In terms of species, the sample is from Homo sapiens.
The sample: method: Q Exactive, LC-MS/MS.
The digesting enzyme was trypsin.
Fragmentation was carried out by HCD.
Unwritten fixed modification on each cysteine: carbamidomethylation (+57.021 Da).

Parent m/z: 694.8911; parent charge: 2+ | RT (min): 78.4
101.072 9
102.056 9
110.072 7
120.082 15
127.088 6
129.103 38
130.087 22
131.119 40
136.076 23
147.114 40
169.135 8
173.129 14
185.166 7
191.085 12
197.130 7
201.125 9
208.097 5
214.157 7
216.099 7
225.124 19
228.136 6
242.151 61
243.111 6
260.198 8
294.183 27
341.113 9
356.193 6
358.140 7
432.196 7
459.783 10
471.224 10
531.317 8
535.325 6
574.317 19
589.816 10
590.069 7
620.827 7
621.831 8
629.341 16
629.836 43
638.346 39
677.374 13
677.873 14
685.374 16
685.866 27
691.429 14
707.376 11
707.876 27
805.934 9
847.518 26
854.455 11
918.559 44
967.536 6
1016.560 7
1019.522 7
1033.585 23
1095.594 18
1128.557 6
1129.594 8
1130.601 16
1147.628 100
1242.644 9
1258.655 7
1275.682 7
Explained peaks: imm(Q) = 101.07 | imm(F) = 120.08 | y1-18 = 129.10 | y1-17 = 130.09 | y1 = 147.11 | a2 = 214.16 | b2-17 = 225.12 | internal AGV = 228.14 | b2 = 242.15 | internal QN = 243.11 | y2 = 294.18 | b3 = 356.19 | internal QND = 358.14 | y8(2+) = 459.78 | b4 = 471.22 | y4 = 535.33 | y10(2+) = 574.32 | b11(2+) = 621.83 | y11-18(2+) = 629.34 | y11-17(2+) = 629.84 | y11(2+) = 638.35 | y5 = 691.43 | y7 = 847.52 | b8 = 854.46 | y8 = 918.56 | b9 = 967.54 | y9-17 = 1016.56 | y9 = 1033.59 | b10 = 1095.59 | y10-17 = 1130.60 | y10 = 1147.63 | y11-17 = 1258.66 | y11 = 1275.68
Candidates, best first:
#1 IQNDAGVRIQFK (99%)
Error: +7.5 ppm
Backbone bonds with an ion: 10 of 11
Neutral mass: 1387.768 Da
Residues the ladder does not order: G6-V7